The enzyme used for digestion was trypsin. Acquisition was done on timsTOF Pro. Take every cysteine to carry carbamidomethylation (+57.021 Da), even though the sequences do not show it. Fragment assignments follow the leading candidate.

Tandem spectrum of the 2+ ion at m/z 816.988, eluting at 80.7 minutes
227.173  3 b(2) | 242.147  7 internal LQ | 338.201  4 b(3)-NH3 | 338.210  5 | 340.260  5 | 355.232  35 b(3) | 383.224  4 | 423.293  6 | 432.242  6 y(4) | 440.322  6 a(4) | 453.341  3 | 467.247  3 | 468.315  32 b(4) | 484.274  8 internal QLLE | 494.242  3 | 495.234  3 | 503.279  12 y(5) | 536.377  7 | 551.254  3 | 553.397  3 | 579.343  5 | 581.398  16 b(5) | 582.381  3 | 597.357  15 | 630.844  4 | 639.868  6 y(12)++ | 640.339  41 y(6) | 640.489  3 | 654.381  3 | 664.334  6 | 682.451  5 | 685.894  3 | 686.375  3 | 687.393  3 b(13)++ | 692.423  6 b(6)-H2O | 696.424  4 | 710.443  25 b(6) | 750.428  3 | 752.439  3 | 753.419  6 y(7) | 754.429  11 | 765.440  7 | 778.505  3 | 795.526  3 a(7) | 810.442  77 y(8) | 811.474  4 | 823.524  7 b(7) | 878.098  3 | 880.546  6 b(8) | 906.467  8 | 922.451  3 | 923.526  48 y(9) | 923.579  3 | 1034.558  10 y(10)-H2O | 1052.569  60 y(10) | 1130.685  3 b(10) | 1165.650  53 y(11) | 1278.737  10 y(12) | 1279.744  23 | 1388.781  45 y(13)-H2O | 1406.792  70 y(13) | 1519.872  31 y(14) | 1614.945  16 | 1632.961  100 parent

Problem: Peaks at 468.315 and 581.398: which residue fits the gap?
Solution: The gap is 113.083, which matches leucine or isoleucine (L/I), residue mass 113.084.

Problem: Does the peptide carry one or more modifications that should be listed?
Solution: No, there is none to report.

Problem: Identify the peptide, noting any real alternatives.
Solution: ILQLLELGIHADGLK
Match probability: 0.99

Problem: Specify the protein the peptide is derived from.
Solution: Vitellogenin 3, phosvitinless (vtg3, A0A8D0AVN1, Sander lucioperca), residues 674 to 688.